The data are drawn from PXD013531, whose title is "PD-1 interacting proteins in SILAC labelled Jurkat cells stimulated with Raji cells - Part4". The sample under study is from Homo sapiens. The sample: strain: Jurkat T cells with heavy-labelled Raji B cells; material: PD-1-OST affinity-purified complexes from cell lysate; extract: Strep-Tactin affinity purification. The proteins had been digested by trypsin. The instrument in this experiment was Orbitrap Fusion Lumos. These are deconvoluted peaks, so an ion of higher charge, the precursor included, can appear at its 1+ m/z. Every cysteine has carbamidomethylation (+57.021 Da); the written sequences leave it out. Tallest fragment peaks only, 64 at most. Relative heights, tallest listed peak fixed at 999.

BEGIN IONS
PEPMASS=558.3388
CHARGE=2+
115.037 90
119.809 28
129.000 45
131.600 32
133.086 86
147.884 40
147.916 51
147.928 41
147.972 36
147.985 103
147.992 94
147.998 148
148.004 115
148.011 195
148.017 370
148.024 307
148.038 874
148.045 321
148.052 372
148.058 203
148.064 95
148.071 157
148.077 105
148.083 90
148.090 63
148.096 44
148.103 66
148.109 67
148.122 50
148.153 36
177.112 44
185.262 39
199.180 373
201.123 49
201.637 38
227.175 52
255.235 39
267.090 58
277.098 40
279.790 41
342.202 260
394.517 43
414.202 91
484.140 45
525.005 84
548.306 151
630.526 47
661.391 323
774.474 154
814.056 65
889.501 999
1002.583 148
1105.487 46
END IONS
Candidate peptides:
  LLDILSYLR(+10.01) (0.98)
Molecular formula: C46[13C]6H88N8[15N]4O14
Theoretical neutral mass: 1114.6626 Da
Intensity explained: 33%
Protein match: Mitochondrial ribonuclease P catalytic subunit (PRORP, O15091)
Taxon: Homo sapiens
Precursor neutral mass: 1114.663 Da
Residues whose order the peaks leave open: S6-R9
Fragment matches: y7 (889.501), a2 (199.180), y5 (661.391), b3 (342.202), y6 (774.474), y4 (548.306), y8 (1002.583), b2 (227.175)